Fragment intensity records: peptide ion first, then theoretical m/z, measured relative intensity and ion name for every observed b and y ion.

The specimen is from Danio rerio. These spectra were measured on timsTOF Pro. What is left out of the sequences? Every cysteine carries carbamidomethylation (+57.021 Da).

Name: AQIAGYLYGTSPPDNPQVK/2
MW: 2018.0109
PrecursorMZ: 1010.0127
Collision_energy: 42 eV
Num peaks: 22
200.103 98 b2
246.181 35 y2
313.187 62 b3
384.224 22 b4
441.246 42 b5
471.293 49 y4
585.336 100 y5
604.309 85 b6
700.362 30 y6
717.393 24 b7
797.415 52 y7
880.456 13 b8
894.468 71 y8
937.478 52 b9
981.500 24 y9
1038.526 42 b10
1082.548 43 y10
1125.557 12 b11
1139.569 12 y11
1222.610 13 b12
1302.632 22 y12
1415.717 15 y13

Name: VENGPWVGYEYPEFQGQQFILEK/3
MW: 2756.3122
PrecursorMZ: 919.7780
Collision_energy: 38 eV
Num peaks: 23
229.118 48 b2
389.229 100 y6++
389.239 30 y3
502.324 50 y4
545.798 44 y9++
619.332 62 y10++
649.392 37 y5
683.315 12 b6
732.380 82 y12++
782.383 44 b7
813.912 68 y13++
839.405 22 b8
878.433 35 y14++
905.509 29 y7
962.531 82 y8
988.475 30 y16++
1002.468 12 b9
1038.010 11 y17++
1090.589 12 y9
1131.510 12 b10
1294.574 28 b11
1391.627 59 b12
1463.753 22 y12

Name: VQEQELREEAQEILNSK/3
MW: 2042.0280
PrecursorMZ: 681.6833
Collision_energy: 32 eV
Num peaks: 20
228.134 100 b2
348.188 64 y3
357.177 43 b3
451.751 98 y8++
461.272 31 y4
485.235 12 b4
506.757 49 b8++
574.356 22 y5
614.278 23 b5
703.398 47 y6
715.386 14 y12++
779.907 30 y13++
831.457 59 y7
843.936 67 y14++
902.494 48 y8
905.453 37 b15++
908.458 66 y15++
972.487 36 y16++
1141.548 12 b9
1212.585 14 b10

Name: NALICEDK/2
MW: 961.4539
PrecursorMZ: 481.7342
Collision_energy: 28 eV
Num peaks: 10
262.140 16 y2
299.171 33 b3
391.182 35 y3
551.213 100 y4
572.286 14 b5
664.297 76 y5
701.329 4 b6
777.381 26 y6
816.356 14 b7
848.418 15 y7

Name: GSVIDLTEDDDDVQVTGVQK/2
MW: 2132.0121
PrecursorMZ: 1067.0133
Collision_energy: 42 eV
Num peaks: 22
244.129 9 b3
275.171 12 y2
357.213 42 b4
374.240 20 y3
431.261 65 y4
472.240 52 b5
532.309 71 y5
585.324 38 b6
631.377 100 y6
686.372 60 b7
759.436 30 y7
815.415 38 b8
858.504 15 y8
930.441 27 b9
973.531 23 y9
1045.468 37 b10
1088.558 9 y10
1160.495 38 b11
1318.612 9 y12
1374.591 28 b13
1502.649 9 b14
1548.702 25 y14

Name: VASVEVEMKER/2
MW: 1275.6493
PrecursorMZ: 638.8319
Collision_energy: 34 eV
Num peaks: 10
304.162 64 y2
432.257 81 y3
486.256 66 b5
563.297 63 y4
692.340 100 y5
714.367 42 b7
791.408 66 y6
920.451 16 y7
1019.519 57 y8
1106.551 58 y9

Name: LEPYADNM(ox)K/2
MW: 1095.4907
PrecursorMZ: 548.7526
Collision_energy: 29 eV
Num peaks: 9
243.134 15 b2
294.148 16 y2
408.191 36 y3
503.250 8 b4
523.218 19 y4
594.255 100 y5
757.319 29 y6
854.371 35 y7
983.414 3 y8

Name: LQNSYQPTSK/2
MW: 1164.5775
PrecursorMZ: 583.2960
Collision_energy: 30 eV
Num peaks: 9
234.145 32 y2
335.193 47 y3
356.193 86 b3
432.245 100 y4
560.304 15 y5
606.288 17 b5
723.367 42 y6
734.347 15 b6
924.442 56 y8

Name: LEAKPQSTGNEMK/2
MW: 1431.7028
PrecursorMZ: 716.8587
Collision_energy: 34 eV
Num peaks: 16
243.134 100 b2
278.153 56 y2
314.171 27 b3
407.196 26 y3
442.266 54 b4
521.239 56 y4
539.319 11 b5
578.260 35 y5
667.377 25 b6
679.308 62 y6
766.340 28 y7
894.399 8 y8
912.479 8 b9
991.451 66 y9
1119.546 16 y10
1155.564 11 b11

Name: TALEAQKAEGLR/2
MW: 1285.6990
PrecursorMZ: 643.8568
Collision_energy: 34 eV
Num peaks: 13
286.176 54 b3
345.224 72 y3
415.219 79 b4
474.267 88 y4
486.256 84 b5
545.304 84 y5
614.314 19 b6
673.399 100 y6
801.458 95 y7
872.495 53 y8
942.489 32 b9
1001.537 93 y9
1114.621 35 y10

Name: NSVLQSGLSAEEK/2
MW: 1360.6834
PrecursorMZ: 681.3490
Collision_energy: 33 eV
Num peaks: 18
202.082 29 b2
276.155 21 y2
301.151 100 b3
405.198 7 y3
414.235 34 b4
476.235 34 y4
542.293 41 b5
563.267 24 y5
629.325 24 b6
676.351 6 y6
686.347 13 b7
733.373 8 y7
799.431 14 b8
820.405 23 y8
948.463 33 y9
1061.547 20 y10
1160.616 5 y11
1215.585 5 b12

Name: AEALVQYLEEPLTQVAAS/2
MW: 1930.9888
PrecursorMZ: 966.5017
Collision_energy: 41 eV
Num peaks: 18
201.087 41 b2
248.124 27 y3
272.124 100 b3
347.193 82 y4
385.208 57 b4
475.251 27 y5
484.277 28 b5
576.299 7 y6
612.335 27 b6
689.383 25 y7
775.398 28 b7
786.436 15 y8
888.483 40 b8
915.478 16 y9
1017.525 8 b9
1044.521 18 y10
1146.568 26 b10
1157.605 8 y11